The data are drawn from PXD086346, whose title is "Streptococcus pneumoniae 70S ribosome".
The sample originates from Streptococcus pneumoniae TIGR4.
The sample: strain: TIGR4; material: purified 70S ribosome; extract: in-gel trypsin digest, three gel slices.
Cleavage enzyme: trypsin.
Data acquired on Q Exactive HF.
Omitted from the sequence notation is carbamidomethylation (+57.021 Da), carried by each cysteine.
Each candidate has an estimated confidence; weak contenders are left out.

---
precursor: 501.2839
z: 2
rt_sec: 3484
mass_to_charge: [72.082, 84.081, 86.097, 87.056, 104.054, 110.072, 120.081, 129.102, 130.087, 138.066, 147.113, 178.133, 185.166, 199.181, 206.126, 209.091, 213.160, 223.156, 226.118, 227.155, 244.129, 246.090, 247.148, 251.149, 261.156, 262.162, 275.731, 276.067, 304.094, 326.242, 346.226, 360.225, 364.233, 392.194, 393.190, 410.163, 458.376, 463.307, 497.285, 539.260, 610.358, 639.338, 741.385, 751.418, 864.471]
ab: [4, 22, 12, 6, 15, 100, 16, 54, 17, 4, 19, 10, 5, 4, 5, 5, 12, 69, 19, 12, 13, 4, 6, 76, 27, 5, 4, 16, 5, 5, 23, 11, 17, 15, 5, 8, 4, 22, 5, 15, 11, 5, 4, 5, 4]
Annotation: 147.113 = y1, 261.156 = y2, 392.194 = y3, 539.260 = y4, 751.418 = y6, 251.149 = b2, 364.233 = b3, 463.307 = b4, 129.102 = y1-H2O, 130.087 = y1-NH3, 244.129 = y2-NH3, 346.226 = b3-H2O, 223.156 = a2, 185.166 = IV-CO internal, 213.160 = IV internal, 246.090 = MN internal, 326.242 = LIV internal, 360.225 = IVF internal, 72.082 = imm V, 84.081 = imm K-NH3, 86.097 = imm L/I, 87.056 = imm N, 104.054 = imm M, 110.072 = imm H, 120.081 = imm F
Possible peptides:
1. HLIVFMNK: firm
PTMs: none | Chemical formula: C47H76N12O10S | Precursor error: +0.4 ppm | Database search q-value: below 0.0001 | Taxon: Streptococcus pneumoniae